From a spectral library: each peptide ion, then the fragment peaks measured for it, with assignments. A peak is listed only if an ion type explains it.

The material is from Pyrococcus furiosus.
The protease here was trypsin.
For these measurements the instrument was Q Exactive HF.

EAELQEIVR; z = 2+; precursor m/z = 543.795
173.092   54 (a2) | 175.119   80 (y1) | 215.139   16 (internal EL-CO) | 225.123   15 (internal EL-H2O) | 243.133   10 (internal EL) | 257.159   9 (y2-NH3) | 258.108   13 (internal QE) | 274.187   43 (y2) |
312.121   21 (b3-H2O) | 330.126   13 (b3) | 371.192   10 (internal ELQ) | 387.270   41 (y3) | 516.314   75 (y4) | 626.357   11 (y5-H2O) | 627.341   35 (y5-NH3) | 644.370   100 (y5) |
757.452   56 (y6) | 886.496   42 (y7)
P(correct): 99%

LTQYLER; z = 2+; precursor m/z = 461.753
112.087   14 (imm(R-NH3)) | 136.076   17 (imm(Y)) | 175.119   100 (y1) | 187.144   34 (a2) | 197.127   10 (b2-H2O) | 215.139   14 (b2) | 304.163   16 (y2) | 345.684   16 (y5-H2O++) |
417.246   10 (y3) | 580.309   72 (y4) | 690.351   16 (y5-H2O) | 691.342   18 (y5-NH3) | 708.364   57 (y5) | 809.421   37 (y6)
P(correct): 99%

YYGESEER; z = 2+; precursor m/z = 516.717
112.087   3 (imm(R-NH3)) | 136.075   100 (imm(Y)) | 158.092   3 (y1-NH3) | 175.118   18 (y1) | 299.138   26 (a2) | 304.161   7 (y2) | 520.236   6 (y4) | 706.298   41 (y6) |
869.359   17 (y7)
P(correct): 99%

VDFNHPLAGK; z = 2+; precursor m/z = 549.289
110.072   52 (imm(H)) | 120.081   67 (imm(F)) | 129.102   100 (y1-H2O) | 130.086   46 (y1-NH3) | 147.113   47 (y1) | 204.134   36 (y2) | 258.144   9 (y3-NH3) | 275.171   22 (y3) |
282.183   12 (internal PLA) | 388.256   10 (y4) | 442.244   10 (y8++) | 485.309   52 (y5) | 613.274   9 (b5)
P(correct): 99%

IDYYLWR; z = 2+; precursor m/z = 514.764
136.076   100 (imm(Y)) | 159.092   6 (imm(W)) | 175.119   43 (y1) | 201.123   36 (a2) | 229.119   18 (b2) | 279.097   7 (internal DY) | 299.137   7 (internal YY-CO) | 327.133   9 (internal YY) |
344.171   19 (y2-NH3) | 361.199   10 (y2) | 442.159   13 (internal DYY) | 474.284   13 (y3) | 637.345   31 (y4) | 800.409   54 (y5) | 915.429   50 (y6)
P(correct): 99%